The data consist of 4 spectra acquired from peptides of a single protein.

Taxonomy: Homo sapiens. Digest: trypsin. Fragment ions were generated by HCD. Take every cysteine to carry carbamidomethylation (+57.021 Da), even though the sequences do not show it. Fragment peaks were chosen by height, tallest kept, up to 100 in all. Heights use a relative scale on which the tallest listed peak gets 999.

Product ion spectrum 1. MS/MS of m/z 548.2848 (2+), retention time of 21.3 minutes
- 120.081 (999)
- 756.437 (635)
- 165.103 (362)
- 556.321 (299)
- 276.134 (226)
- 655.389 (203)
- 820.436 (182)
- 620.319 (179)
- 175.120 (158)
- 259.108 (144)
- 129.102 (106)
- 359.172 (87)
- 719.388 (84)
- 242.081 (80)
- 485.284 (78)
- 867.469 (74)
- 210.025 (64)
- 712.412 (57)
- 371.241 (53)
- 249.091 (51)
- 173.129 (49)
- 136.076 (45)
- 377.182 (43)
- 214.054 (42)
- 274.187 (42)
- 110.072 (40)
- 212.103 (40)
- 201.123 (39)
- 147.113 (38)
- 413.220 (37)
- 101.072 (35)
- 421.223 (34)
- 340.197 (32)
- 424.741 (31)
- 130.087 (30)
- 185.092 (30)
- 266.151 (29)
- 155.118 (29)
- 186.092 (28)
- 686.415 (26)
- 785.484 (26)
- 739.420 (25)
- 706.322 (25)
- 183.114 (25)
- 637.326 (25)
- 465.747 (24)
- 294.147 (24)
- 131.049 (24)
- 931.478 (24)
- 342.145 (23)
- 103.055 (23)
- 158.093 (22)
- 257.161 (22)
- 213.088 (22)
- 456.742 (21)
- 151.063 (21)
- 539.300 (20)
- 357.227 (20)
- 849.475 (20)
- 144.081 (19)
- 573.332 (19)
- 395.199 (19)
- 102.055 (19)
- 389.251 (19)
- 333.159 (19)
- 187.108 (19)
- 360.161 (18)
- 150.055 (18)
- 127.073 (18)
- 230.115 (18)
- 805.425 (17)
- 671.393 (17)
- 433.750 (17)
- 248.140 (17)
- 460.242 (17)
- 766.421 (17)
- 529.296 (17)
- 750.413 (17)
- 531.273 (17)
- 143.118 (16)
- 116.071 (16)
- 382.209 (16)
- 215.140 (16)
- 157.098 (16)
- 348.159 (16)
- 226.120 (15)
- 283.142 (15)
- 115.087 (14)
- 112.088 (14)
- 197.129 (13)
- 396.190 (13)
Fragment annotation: 175.120 -> y_1 +R; 274.187 -> y_2 +V; 421.223 -> y_3 +M[Oxidation]; 620.319 -> y_5 +AQ; 719.388 -> y_6 +V; 820.436 -> y_7 +T; 276.134 -> b_2 +FQ; 377.182 -> b_3 +T; 158.093 -> y_1-17; 257.161 -> y_2-17; 357.227 -> y_3-64; 485.284 -> y_4-64; 531.273 -> y_4-18; 556.321 -> y_5-64; 655.389 -> y_6-64; 756.437 -> y_7-64; 465.747 -> y_8-18(2+); 259.108 -> b_2-17; 359.172 -> b_3-18; 248.140 -> a_2; 101.072 -> imm. Q; 112.088 -> imm. R-17; 120.081 -> imm. F
Rank 1: FQTVAQM[Oxidation]VR
Reliability: high

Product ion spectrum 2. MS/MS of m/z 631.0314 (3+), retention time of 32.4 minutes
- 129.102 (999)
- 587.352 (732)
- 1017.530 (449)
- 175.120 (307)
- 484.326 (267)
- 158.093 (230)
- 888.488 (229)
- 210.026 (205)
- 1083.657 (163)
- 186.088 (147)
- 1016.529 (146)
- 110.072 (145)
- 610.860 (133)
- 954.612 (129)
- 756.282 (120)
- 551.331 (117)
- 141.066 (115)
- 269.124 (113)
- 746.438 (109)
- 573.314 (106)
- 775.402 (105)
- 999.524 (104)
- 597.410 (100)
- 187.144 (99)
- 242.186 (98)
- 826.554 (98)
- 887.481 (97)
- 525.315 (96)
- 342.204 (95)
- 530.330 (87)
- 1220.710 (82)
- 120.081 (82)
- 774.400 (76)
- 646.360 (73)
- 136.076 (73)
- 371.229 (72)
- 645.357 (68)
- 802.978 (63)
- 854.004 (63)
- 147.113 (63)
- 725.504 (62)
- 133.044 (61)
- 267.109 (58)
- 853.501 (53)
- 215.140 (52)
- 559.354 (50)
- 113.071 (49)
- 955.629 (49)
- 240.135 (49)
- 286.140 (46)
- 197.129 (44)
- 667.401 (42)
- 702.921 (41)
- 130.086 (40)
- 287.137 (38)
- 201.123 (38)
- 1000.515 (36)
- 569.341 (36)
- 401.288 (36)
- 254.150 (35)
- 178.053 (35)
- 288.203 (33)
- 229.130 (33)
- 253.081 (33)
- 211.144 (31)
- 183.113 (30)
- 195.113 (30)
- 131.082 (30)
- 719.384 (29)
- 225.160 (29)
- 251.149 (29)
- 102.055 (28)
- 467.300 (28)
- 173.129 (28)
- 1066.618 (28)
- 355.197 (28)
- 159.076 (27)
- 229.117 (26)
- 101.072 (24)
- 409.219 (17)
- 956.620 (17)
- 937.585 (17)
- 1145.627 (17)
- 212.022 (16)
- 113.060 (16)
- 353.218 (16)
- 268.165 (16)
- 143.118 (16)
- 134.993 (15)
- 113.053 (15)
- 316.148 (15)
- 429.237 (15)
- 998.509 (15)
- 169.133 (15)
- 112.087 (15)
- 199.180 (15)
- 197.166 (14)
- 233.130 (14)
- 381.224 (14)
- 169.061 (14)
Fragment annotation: 175.120 -> y_1 +R; 484.326 -> y_4 +PIV; 597.410 -> y_5 +L; 725.504 -> y_6 +K; 826.554 -> y_7 +T; 954.612 -> y_8 +Q; 1083.657 -> y_9 +E; 1220.710 -> y_10 +H; 610.860 -> y_10(2+); 667.401 -> y_11(2+) +L; 702.921 -> y_12(2+) +A; 746.438 -> y_13(2+) +S; 802.978 -> y_14(2+) +L; 853.501 -> y_15(2+) +T; 569.341 -> y_15(3+); 186.088 -> b_2 +NA; 287.137 -> b_3 +T; 467.300 -> y_4-17; 937.585 -> y_8-17; 169.061 -> b_2-17; 269.124 -> b_3-18; 158.093 -> a_2; 409.219 -> internal SALH; 101.072 -> imm. Q; 102.055 -> imm. E; 110.072 -> imm. H; 112.087 -> imm. R-17; 854.004 -> y_15(2+) isotope
Rank 1: NATLSALHEQTKLPIVR
Reliability: high

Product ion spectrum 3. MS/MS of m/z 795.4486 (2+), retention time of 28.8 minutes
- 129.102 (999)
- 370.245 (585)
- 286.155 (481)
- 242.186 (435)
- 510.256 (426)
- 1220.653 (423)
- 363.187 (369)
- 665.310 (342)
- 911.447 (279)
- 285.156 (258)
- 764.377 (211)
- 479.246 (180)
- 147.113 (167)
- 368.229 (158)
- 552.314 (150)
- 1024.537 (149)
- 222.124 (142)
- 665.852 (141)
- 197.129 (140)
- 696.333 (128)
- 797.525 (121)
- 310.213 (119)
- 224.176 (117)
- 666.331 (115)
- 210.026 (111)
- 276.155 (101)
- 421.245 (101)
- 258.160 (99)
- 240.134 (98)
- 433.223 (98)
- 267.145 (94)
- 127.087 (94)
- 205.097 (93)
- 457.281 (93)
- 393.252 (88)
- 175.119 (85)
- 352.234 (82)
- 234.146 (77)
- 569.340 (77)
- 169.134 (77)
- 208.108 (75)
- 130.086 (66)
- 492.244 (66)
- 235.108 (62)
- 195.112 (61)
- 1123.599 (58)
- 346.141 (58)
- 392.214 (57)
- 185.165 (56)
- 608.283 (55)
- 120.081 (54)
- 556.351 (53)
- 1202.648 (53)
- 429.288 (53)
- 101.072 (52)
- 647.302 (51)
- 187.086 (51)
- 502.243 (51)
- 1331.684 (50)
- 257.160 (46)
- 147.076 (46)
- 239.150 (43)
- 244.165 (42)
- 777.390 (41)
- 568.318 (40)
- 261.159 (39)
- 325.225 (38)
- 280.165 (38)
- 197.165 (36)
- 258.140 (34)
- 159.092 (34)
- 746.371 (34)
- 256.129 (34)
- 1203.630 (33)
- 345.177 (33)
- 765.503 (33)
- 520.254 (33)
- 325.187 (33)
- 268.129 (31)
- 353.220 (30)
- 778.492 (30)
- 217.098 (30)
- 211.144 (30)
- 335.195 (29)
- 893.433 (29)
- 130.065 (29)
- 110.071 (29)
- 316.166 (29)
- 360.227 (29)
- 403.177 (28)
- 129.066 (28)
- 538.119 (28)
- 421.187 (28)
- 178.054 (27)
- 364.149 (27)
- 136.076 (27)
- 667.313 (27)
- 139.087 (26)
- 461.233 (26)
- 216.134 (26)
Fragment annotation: 147.113 -> y_1 +K; 234.146 -> y_2 +S; 335.195 -> y_3 +T; 392.214 -> y_4 +G; 479.246 -> y_5 +S; 608.283 -> y_6 +E; 665.310 -> y_7 +G; 764.377 -> y_8 +V; 911.447 -> y_9 +F; 1024.537 -> y_10 +I; 1123.599 -> y_11 +V; 1220.653 -> y_12 +P; 242.186 -> b_2 +IK; 370.245 -> b_3 +Q; 129.102 -> y_1-18; 130.086 -> y_1-17; 216.134 -> y_2-18; 461.233 -> y_5-18; 647.302 -> y_7-18; 746.371 -> y_8-18; 893.433 -> y_9-18; 1202.648 -> y_12-18; 1203.630 -> y_12-17; 1331.684 -> y_13-17; 665.852 -> y_13-18(2+); 224.176 -> b_2-18; 352.234 -> b_3-18; 353.220 -> b_3-17; 310.213 -> internal PVI; 325.187 -> internal QPV; 360.227 -> internal VIF; 457.281 -> internal PVIF; 556.351 -> internal PVIFV; 101.072 -> imm. Q; 120.081 -> imm. F
Rank 1: IKQPVIFVGESGTSK
Reliability: high

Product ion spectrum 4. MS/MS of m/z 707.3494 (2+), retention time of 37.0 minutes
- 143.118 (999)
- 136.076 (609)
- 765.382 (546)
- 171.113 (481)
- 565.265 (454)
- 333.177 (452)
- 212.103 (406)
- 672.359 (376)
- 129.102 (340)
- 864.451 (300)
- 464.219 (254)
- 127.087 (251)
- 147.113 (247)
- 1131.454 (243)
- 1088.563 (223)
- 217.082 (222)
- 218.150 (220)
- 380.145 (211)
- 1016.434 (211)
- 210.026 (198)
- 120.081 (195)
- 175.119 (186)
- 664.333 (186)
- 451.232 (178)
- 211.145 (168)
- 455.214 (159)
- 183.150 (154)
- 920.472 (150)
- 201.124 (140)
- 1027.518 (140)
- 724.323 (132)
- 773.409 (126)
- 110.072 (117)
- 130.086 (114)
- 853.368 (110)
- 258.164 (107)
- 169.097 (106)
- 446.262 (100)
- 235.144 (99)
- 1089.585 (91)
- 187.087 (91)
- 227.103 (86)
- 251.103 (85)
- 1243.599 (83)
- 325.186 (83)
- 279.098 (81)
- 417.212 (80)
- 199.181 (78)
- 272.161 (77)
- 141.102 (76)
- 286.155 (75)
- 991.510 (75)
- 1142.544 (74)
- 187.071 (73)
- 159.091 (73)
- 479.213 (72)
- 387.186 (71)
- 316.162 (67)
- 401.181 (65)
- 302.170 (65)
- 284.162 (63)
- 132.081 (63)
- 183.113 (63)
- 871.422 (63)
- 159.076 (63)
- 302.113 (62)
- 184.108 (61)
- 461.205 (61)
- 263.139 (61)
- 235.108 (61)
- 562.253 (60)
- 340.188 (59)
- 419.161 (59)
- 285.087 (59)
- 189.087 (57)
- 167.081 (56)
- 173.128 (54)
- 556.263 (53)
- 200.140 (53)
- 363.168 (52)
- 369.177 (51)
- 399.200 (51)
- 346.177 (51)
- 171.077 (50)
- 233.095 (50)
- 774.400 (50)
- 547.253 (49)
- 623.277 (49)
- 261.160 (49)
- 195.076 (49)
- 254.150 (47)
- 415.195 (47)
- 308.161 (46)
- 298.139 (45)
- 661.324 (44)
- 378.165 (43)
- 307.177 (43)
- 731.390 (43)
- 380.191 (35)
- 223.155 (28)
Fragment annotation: 147.113 -> y_1 +K; 333.177 -> y_3 +GE; 464.219 -> y_4 +M; 565.265 -> y_5 +T; 664.333 -> y_6 +V; 765.382 -> y_7 +T; 864.451 -> y_8 +V; 1027.518 -> y_9 +Y; 1142.544 -> y_10 +D; 1243.599 -> y_11 +T; 171.113 -> b_2 +AV; 272.161 -> b_3 +T; 387.186 -> b_4 +D; 129.102 -> y_1-18; 130.086 -> y_1-17; 547.253 -> y_5-18; 254.150 -> b_3-18; 369.177 -> b_4-18; 143.118 -> a_2; 284.162 -> internal TVT-18; 302.170 -> internal TVT; 378.165 -> internal DYV; 380.145 -> internal TDY; 419.161 -> internal TMGE; 479.213 -> internal VTDY; 136.076 -> imm. Y
Rank 1: AVTDYVTVTMGEK
Reliability: high

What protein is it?
Dynein axonemal heavy chain 10 (DNAH10, Q8IVF4).